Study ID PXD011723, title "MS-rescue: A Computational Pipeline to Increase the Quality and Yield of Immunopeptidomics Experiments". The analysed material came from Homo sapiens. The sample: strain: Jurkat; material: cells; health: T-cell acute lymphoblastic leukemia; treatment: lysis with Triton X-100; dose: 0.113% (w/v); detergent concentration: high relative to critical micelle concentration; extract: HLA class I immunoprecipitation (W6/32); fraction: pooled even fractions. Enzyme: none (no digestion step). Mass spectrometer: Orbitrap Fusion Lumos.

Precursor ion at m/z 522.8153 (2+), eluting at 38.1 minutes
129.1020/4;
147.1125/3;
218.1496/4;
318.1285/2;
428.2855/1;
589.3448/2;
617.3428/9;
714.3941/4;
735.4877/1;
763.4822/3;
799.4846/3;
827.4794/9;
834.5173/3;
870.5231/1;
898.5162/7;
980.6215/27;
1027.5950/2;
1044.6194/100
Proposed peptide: RLM[+15.9949]SLPIAK [secure]
Monoisotopic mass: 1043.6161 Da | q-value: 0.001 | Protein match: Bombesin receptor-activated protein C6orf89 (C6orf89, Q6UWU4) | Position in protein: 105-113 | Organism: Homo sapiens | Precursor neutral mass: 1043.616 Da | Order not fixed by the main ion series: R1-L5
Peak identities: {"y1-H2O": 129.10, "y1": 147.11, "y2": 218.15, "y4": 428.29, "a5": 589.34, "b5": 617.34, "b6": 714.39, "b7-CH4SO": 763.48, "a7": 799.48, "b7": 827.48, "b8-CH4SO": 834.52, "a8": 870.52, "b8": 898.52, "parent": 1044.62}